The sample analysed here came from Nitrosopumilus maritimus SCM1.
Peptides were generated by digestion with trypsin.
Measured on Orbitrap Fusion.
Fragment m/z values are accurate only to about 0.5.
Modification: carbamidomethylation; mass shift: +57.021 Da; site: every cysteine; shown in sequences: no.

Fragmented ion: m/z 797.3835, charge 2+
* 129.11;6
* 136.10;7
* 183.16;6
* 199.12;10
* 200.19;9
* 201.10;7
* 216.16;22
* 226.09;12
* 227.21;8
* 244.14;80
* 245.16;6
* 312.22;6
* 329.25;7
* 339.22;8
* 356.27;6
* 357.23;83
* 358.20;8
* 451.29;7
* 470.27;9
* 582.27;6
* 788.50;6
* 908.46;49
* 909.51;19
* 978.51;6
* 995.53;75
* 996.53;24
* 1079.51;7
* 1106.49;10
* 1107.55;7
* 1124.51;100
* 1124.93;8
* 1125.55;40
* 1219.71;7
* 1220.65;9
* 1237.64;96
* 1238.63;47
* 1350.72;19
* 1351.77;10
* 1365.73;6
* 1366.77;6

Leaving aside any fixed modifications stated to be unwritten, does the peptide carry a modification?
No reportable modification.

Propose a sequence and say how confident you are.
  NEIIESPTQMFER - 0.99

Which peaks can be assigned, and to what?
y(3) 451.29, y(7) 908.46, y(8) 995.53, y(9) 1124.51, y(10) 1237.64, y(11) 1350.72, b(2) 244.14, b(3) 357.23, b(4) 470.27, y(8)-NH3 978.51, y(9)-H2O 1106.49, y(10)-H2O 1219.71, y(10)-NH3 1220.65, b(2)-H2O 226.09, b(3)-H2O 339.22, a(2) 216.16, a(3) 329.25, precursor-H2O(2+) 788.50, b(3) M+1 358.20, y(7) M+1 909.51, y(8) M+1 996.53, y(10) M+1 1238.63, y(11) M+1 1351.77

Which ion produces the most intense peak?
m/z: 1124.51 | Ion: y(9) | Description: the last 9 residues (ESPTQMFER), charge 1+

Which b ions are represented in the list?
b2, b3 and b4.

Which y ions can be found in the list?
y3, y7, y8, y9, y10 and y11.

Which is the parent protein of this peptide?
Vitamin B12-dependent ribonucleotide reductase (Nmar_1627, A9A645), residues 143 to 155.